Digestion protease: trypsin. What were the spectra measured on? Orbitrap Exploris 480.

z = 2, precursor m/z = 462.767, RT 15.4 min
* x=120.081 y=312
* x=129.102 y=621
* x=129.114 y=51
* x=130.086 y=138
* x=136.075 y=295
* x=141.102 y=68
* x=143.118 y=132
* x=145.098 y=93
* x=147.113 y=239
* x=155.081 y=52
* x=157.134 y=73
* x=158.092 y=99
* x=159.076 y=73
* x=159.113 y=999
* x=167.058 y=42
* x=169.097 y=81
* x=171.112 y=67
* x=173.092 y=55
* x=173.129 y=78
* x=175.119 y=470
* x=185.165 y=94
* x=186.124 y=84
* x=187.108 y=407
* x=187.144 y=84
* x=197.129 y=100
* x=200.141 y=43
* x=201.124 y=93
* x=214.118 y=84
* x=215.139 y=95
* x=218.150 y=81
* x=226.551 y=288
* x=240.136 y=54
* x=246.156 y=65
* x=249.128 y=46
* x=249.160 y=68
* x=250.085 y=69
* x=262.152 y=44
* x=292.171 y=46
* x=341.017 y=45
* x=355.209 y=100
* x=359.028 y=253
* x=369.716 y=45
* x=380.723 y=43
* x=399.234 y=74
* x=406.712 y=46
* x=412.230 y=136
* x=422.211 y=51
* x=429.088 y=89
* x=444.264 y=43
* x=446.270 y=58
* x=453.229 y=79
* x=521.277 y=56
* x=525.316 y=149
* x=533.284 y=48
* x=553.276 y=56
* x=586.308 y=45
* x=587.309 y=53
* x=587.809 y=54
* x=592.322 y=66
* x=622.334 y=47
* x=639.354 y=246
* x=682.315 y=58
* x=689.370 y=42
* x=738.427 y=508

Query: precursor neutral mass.
By the relation M = (m/z − 1.00728) × 2, M is 923.519 Da.

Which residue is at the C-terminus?
Residue: lysine (K).

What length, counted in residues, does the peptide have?
Its length is 9 residues.

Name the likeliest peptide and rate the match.
1. SVVNIGHAK | near certain

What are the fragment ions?
147.113  y1
218.150  y2
355.209  y3
412.230  y4
525.316  y5
639.354  y6
738.427  y7
369.716  y7++
187.108  b2
129.102  y1-H2O
130.086  y1-NH3
200.141  y2-H2O
201.124  y2-NH3
622.334  y6-NH3
169.097  b2-H2O
689.370  b7-H2O
159.113  a2
422.211  int NIGH

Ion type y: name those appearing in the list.
y1, y2, y3, y4, y5, y6 and y7.

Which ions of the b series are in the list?
b2.